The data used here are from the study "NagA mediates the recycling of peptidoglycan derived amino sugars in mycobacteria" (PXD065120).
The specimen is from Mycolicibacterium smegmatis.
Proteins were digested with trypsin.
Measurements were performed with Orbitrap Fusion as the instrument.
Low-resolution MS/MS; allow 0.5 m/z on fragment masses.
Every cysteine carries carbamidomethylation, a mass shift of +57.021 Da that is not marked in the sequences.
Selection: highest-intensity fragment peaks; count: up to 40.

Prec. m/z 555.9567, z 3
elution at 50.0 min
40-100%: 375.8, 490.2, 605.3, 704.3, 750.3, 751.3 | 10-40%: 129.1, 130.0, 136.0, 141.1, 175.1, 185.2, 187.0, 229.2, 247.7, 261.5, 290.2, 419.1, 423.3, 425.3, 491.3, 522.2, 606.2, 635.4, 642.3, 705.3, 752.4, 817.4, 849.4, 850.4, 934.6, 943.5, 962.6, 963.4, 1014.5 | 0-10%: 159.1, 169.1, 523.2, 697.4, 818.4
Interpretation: RHEVLDVIVDAEDR
Certainty: 0.99
PTMs: none | Chemical formula: C70H116N22O25 | Intensity explained: 78% | Neutral mass: 1664.848 Da | Order not fixed by the main ion series: R1-E3
Fragment ions: 750.3 is b6; 375.8 is b6++; 704.3 is y6; 605.3 is y5; 490.2 is y4; 751.3 is b6 13C; 175.1 is y1; 849.4 is b7; 850.4 is b7 13C; 522.2 is b4; 606.2 is y5 13C; 290.2 is y2; 817.4 is y7; 705.3 is y6 13C; 261.5 is b4++; 962.6 is b8; 129.1 is a1; 635.4 is b5; 419.1 is y3; 423.3 is b3; 425.3 is b7++; 491.3 is y4 13C; 818.4 is y7 13C; 523.2 is b4 13C